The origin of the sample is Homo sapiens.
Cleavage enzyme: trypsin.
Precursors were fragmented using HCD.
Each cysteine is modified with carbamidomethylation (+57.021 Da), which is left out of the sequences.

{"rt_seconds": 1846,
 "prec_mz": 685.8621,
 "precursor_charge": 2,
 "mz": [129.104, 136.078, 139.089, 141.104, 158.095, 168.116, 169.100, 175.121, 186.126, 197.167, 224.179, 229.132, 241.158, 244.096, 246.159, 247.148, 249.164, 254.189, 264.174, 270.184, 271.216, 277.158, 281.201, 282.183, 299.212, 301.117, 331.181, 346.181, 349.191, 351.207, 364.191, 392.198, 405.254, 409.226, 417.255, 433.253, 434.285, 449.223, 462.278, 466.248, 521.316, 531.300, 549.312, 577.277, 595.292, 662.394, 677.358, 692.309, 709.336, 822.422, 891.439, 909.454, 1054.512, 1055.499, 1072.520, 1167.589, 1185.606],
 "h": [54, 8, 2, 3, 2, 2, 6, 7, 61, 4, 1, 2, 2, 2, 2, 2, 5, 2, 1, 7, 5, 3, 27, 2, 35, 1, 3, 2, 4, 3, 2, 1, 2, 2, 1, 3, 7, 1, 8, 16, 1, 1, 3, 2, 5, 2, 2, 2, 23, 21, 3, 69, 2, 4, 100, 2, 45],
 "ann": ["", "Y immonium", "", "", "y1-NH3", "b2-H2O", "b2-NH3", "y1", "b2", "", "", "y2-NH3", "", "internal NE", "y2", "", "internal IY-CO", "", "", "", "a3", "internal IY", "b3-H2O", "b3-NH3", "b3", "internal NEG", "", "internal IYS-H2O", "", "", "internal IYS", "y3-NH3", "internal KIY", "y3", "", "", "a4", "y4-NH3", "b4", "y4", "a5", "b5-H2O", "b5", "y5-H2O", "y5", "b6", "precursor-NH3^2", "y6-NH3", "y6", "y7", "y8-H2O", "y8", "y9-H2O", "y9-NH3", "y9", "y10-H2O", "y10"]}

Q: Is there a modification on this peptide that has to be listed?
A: No reportable modification.

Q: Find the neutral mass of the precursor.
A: Neutral mass = 2 × (m/z − 1.00728) = 1369.710 Da.

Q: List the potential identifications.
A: GKIYSLNEGYAR
Confidence: 0.99
Other candidates: none in contention

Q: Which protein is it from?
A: Fructose-1,6-bisphosphatase 1 (FBP1, P09467), residues 207 to 218.

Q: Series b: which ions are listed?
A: b2, b3, b4, b5 and b6.

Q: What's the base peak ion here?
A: Peak at m/z 1072.520, assigned y9: the last 9 residues (YSLNEGYAR), charge 1+.